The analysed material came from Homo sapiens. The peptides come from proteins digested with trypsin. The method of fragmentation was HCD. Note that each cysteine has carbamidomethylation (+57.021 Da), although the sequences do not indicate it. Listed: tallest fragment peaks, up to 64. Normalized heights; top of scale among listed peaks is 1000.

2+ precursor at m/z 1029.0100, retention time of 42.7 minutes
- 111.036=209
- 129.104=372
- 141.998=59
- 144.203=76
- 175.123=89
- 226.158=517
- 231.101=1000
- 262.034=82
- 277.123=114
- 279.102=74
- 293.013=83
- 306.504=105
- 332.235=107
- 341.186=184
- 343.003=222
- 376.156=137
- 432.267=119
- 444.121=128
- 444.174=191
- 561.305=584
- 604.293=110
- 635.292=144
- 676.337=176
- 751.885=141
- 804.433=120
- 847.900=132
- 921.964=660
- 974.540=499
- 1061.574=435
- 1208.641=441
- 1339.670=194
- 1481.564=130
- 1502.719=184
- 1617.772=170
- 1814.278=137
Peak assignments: 175.123: y1, 432.267: y4, 561.305: y5, 676.337: y6, 804.433: y7, 974.540: y9, 1061.574: y10, 1208.641: y11, 1339.670: y12, 1502.719: y13, 751.885: y13++, 1617.772: y14, 921.964: y16++, 226.158: int PK, 231.101: int ET, 279.102: int DY, 341.186: int DPK, 635.292: int PKDYM
Candidates, best first: {"VDPKDYMFSGLKDETVGR": "99%"}
Modified residues: none | Formula: C90H141N23O30S | Calculated monoisotopic mass: 2055.9935 Da | Error: +5.8 ppm | Matched intensity: 71% | Protein match: Protein XRP2 (RP2, O75695) | Location: 35-52 | Residues whose order the peaks leave open: V1-D2, P3-K4, G10-L11, T15-G17